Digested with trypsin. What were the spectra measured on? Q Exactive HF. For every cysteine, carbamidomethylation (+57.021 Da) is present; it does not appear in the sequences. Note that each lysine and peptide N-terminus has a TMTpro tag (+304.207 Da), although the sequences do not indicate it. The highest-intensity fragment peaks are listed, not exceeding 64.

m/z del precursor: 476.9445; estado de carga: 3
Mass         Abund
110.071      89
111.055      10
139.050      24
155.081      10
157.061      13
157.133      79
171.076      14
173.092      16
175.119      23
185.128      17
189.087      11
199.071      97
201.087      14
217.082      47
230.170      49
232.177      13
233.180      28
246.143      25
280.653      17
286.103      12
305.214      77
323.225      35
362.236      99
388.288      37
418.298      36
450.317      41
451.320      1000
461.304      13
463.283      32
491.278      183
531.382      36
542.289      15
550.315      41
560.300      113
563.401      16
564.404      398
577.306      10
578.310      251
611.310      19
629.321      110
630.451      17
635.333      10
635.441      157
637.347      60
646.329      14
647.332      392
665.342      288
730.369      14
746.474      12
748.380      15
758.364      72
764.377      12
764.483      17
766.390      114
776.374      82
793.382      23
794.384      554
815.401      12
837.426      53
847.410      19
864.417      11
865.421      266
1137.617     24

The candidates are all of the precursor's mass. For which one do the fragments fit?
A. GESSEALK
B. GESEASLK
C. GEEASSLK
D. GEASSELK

Option A, GESSEALK. Matched ions (b and y): 10 for A, 6 for B, 5 for C and 5 for D.

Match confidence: very high, 99%
Marked peaks: int. AL-28 = 157.133, int. EA-28 = 173.092, int. AL = 185.128, int. ES-28 = 189.087, int. ES-18 = 199.071, int. EA = 201.087, int. ES = 217.082, cleaved tag = 305.214, b(1) = 362.236, y(1) = 451.320, a(2) = 463.283, b(2) = 491.278, a(3) = 550.315, b(3)-18 = 560.300, y(2) = 564.404, b(3) = 578.310, y(3) = 635.441, a(4) = 637.347, b(4)-18 = 647.332, b(4) = 665.342, y(4)-18 = 746.474, y(4) = 764.483, a(5) = 766.390, b(5)-18 = 776.374, b(5) = 794.384, a(6) = 837.426, b(6)-18 = 847.410, b(6) = 865.421